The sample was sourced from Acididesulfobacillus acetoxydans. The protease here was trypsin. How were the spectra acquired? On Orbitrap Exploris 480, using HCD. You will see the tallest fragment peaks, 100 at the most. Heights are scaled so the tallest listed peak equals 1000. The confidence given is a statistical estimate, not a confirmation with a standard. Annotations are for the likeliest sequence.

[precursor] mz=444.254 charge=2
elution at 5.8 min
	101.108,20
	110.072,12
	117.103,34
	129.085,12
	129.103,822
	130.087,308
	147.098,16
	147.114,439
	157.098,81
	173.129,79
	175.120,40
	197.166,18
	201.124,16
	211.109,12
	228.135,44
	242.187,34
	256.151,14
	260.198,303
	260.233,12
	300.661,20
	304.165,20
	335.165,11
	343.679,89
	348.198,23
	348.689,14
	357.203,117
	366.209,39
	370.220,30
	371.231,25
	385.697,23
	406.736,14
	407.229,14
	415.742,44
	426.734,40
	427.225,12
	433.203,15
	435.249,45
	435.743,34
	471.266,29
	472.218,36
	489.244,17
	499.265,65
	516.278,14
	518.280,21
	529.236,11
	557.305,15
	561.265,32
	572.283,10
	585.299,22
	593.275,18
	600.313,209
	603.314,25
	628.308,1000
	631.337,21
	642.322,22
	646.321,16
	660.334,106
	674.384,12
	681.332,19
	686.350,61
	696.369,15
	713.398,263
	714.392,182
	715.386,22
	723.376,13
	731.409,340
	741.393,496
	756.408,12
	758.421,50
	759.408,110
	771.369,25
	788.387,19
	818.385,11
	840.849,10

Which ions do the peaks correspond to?
147.114 y1 +K, 260.198 y2 +L, 518.280 y4 +EE, 674.384 y5 +R, 731.409 y6 +G, 366.209 y6 2+, 415.742 y7 2+ +V, 157.098 b2 +GV, 370.220 b4 +GR, 499.265 b5 +E, 628.308 b6 +E, 741.393 b7 +L, 130.087 y1-NH3, 242.187 y2-H2O, 371.231 y3-H2O, 713.398 y6-H2O, 357.203 y6-H2O 2+, 406.736 y7-H2O 2+, 407.229 y7-NH3 2+, 723.376 b7-H2O, 129.103 a2, 471.266 a5, 600.313 a6, 435.249 p-H2O 2+, 435.743 p-NH3 2+, 472.218 int(GREE), 101.108 imm(K)

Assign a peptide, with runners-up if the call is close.
GVGREELK (prob. 99%)

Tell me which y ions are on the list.
y1, y2, y4, y5, y6 and y7.

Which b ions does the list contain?
b2, b4, b5, b6 and b7.